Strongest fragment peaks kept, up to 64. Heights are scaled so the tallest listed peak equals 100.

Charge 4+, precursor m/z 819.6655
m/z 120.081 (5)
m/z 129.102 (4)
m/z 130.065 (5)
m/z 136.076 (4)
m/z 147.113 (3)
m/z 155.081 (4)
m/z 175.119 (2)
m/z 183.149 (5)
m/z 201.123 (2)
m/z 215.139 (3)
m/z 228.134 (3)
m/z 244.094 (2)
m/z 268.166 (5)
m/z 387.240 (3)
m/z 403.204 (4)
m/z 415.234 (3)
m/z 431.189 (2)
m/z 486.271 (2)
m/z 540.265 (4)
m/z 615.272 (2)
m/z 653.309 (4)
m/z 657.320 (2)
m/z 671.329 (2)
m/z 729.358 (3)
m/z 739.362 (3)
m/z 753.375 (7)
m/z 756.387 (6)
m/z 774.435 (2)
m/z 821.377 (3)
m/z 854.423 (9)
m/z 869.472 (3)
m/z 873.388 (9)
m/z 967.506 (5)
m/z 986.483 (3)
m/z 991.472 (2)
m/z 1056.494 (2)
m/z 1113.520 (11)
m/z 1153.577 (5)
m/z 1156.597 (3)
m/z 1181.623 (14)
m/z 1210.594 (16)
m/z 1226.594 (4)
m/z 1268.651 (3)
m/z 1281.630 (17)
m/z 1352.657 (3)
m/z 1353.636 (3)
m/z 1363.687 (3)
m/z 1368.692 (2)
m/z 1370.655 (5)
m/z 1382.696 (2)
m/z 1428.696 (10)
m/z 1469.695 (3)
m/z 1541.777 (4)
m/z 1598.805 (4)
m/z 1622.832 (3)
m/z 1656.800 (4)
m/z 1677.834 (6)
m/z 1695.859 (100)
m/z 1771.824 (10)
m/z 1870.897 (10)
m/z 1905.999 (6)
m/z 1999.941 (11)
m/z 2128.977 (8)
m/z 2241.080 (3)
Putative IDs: {"INTEAQVLNTDGNPIPGLFAGGEITGGVHGGNR": "99%"}
Modifications: none | Elemental formula: C140H223N43O48 | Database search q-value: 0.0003
Interpreted peaks: 1695.859 y18; 1281.630 y14; 1210.594 y13; 1428.696 y15; 854.423 y9; 753.375 y8; 1905.999 y20; 1677.834 b16; 756.387 b7; 120.081 imm. F; 1153.577 y12; 268.166 internal IPG; 1370.655 b13; 967.506 y10; 1541.777 y16; 155.081 internal PG; 403.204 y4; 1598.805 y17; 540.265 y5; 1353.636 b13-17; 739.362 b7-17; 215.139 internal IT; 228.134 b2; 869.472 b8; 415.234 internal PGLF; 175.119 y1; 486.271 internal PGLFA; 657.320 b6; 244.094 internal GGE

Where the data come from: Proteins were cut into peptides with trypsin. Data were collected on Orbitrap Exploris 480.